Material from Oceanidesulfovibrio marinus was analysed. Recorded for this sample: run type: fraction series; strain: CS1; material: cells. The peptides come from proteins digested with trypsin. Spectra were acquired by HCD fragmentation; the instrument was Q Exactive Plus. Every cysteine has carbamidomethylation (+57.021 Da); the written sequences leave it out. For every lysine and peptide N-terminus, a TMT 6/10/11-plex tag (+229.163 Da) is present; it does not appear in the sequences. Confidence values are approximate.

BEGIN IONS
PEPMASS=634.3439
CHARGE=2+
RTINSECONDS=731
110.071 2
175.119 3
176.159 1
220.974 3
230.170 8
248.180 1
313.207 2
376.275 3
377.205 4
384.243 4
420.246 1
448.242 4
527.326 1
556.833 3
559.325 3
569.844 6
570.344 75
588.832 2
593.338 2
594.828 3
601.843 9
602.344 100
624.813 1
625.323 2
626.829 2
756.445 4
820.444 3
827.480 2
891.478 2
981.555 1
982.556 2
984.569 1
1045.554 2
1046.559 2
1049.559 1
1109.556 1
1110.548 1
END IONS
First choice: M(+15.99)APAM(+15.99)EK
Probability correct: 0.90
Close rivals: none in contention
Precursor mass error: +1.2 ppm | Share of listed intensity explained: 50% | Bond coverage: 3 of 6 | Precursor neutral mass: 1266.673 Da | Order not fixed by the main ion series: P3-E6
Matched peaks: 376.275 [y1] | 820.444 [y5] | 891.478 [y6] | 377.205 [b1] | 448.242 [b2] | 756.445 [y5-CH4SO] | 827.480 [y6-CH4SO] | 384.243 [b2-CH4SO] | 420.246 [a2] | 602.344 [parent-CH4SO^2] | 230.170 [whole tag]